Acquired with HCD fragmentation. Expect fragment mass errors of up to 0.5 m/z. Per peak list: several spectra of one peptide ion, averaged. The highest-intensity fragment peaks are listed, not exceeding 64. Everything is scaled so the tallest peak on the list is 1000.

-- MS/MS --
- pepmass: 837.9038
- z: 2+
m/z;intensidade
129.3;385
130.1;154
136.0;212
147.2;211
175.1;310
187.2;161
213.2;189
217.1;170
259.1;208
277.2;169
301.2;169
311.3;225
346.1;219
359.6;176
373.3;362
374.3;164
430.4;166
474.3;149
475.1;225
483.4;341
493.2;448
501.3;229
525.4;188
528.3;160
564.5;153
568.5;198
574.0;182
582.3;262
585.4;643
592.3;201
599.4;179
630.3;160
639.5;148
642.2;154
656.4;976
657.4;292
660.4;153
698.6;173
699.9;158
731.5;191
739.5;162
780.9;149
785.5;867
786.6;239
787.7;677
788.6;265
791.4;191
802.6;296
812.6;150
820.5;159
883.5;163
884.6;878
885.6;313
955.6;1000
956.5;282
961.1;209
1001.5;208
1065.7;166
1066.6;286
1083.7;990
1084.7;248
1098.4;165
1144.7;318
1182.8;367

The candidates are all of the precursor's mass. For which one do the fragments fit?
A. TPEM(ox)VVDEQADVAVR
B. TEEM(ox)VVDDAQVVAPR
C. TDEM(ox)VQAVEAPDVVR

Choice C (TDEM(ox)VQAVEAPDVVR). Matches among the b and y ions: 7 for A, 3 for B and 15 for C.

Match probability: 0.99
Fragment annotation: {"175.1": "y(1)", "217.1": "b(2)", "346.1": "b(3)", "373.3": "y(3)", "475.1": "b(4)-18", "493.2": "b(4)", "585.4": "y(5)", "592.3": "b(5)", "656.4": "y(6)", "657.4": "y(6) iso1", "785.5": "y(7)", "786.6": "y(7) iso1", "787.7": "y(14)^2", "791.4": "b(7)", "884.6": "y(8)", "885.6": "y(8) iso1", "955.6": "y(9)", "956.5": "y(9) iso1", "1001.5": "b(9)-18", "1066.6": "y(10)-17", "1083.7": "y(10)", "1084.7": "y(10) iso1", "1182.8": "y(11)"}